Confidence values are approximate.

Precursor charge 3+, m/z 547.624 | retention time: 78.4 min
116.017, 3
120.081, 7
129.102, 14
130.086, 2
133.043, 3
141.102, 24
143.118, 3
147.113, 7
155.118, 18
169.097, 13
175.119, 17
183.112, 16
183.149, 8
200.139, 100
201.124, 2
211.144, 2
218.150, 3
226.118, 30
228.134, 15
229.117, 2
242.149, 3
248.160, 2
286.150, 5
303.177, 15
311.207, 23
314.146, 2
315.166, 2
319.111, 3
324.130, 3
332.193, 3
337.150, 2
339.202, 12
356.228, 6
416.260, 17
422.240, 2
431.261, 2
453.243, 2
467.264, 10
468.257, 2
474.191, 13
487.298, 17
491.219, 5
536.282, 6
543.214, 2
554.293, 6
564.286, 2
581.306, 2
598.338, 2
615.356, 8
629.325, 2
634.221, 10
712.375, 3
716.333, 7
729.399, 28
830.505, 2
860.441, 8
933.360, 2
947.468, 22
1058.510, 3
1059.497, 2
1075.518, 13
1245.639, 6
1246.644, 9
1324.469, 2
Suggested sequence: NIPAGLQSMNQALQR
Confidence: very strong
Modified residues: none
Molecular formula: C68H117N23O22S
Calculated monoisotopic mass: 1639.8464 Da
Intensity explained: 66%
Protein's organism: Homo sapiens
Observed mass: 1639.850 Da
Order taken from the database: N1-I2, P3-A4, L6-Q7
Peak annotations: internal PA-CO 141.10, internal PA 169.10, y1 175.12, internal IP-CO 183.15, a2 200.14, internal IP 211.14, internal PAG 226.12, b2 228.13, internal LQ 242.15, y2-NH3 286.15, y2 303.18, internal NQA 314.15, internal IPAG 339.20, y3 416.26, b5 453.24, internal PAGLQ 467.26, y4 487.30, internal PAGLQS 554.29, y5 615.36, y6-NH3 712.38, y6 729.40, y7 860.44, y8 947.47, y9-NH3 1058.51, y11 1245.64, y11 iso1 1246.64

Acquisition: Derived from Homo sapiens. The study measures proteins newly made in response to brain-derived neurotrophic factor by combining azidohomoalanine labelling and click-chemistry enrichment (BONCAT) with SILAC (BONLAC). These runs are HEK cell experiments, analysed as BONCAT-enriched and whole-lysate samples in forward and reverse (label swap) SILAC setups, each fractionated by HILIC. Experimental condition: material: cultured cells; fraction: HILIC fraction 12. Cleaved with trypsin. The method of fragmentation was HCD.